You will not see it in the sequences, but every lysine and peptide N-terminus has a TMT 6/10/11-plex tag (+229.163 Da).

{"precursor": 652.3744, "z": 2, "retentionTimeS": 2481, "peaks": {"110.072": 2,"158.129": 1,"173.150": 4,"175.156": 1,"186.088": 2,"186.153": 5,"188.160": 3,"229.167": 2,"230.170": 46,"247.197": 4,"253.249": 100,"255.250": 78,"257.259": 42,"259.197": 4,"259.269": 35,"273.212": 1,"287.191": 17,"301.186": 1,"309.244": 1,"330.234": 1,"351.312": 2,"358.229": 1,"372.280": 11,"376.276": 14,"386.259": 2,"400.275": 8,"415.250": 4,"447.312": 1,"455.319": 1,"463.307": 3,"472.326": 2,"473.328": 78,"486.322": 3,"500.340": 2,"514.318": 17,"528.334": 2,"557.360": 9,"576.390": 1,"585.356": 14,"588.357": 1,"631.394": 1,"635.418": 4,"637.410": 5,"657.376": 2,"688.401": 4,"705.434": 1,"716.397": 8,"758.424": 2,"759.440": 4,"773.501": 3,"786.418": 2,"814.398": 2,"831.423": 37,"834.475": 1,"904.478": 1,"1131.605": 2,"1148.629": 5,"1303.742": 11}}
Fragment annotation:
376.276 y1 +K
473.328 y2 +P
588.357 y3 +D
904.478 y6 +NAM
287.191 b1 +G
400.275 b2 +I
514.318 b3 +N
585.356 b4 +A
716.397 b5 +M
831.423 b6 +D
455.319 y2-H2O
814.398 b6-NH3
259.197 a1
372.280 a2
486.322 a3
557.360 a4
688.401 a5
1303.742 parent
230.170 intact tag
Top candidate: GINAMDPK - almost certain
Mods: only the fixed ones; Calculated mass: 1302.7372 Da; Error: -2.2 ppm

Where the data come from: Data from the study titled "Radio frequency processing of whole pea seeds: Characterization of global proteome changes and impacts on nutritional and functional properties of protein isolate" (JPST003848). The origin of the sample is Lathyrus oleraceus subsp. oleraceus. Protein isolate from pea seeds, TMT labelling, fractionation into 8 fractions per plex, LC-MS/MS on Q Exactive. Sample details: material: seed protein isolate. For digestion, trypsin was used. The mass spectrometer used for acquisition was Q Exactive.